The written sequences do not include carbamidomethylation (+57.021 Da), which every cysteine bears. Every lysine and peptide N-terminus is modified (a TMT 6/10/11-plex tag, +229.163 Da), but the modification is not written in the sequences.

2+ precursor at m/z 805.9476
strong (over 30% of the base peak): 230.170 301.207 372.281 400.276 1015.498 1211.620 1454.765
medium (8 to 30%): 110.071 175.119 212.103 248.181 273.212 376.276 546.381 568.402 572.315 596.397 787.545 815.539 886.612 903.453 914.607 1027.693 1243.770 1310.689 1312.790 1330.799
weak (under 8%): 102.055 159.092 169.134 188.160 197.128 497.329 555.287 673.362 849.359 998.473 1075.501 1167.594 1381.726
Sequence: AVPVPNMTPSGVGR (very high)
Formula: C67[13C]4H120N19[15N]O20S | Calculated mass: 1609.8813 Da | Mass error: -0.4 ppm | Bonds covered: 7 of 13 | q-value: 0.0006 | From protein: Pyridoxal-dependent decarboxylase domain-containing protein 1 (PDXDC1, Q6P996) | Residues: 407-420 | Taxon: Homo sapiens | Precursor neutral mass: 1609.881 Da
Annotation:
mz,ion
301.207,b1+
1211.620,y12+
230.170,cleaved tag
400.276,b2+
1015.498,y10+
372.281,a2+
175.119,y1+
273.212,a1+
596.397,b4+
572.315,y6+
212.103,int(PN)
1310.689,y13+
568.402,a4+
555.287,y6-NH3+
673.362,y7+
998.473,y10-NH3+
497.329,b3+
169.134,int(VP-CO)
197.128,int(VP)

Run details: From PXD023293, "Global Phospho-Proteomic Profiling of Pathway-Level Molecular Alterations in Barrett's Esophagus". Sample origin: Homo sapiens. The sample: material: esophageal biopsy; multiplexed: Barrett's esophagus, paired adjacent normal and non-Barrett's control biopsies. Proteolytic enzyme: trypsin. For these measurements the instrument was Q Exactive HF-X. Multiply charged fragments may be listed at their singly charged m/z, since the data were charge-deconvoluted.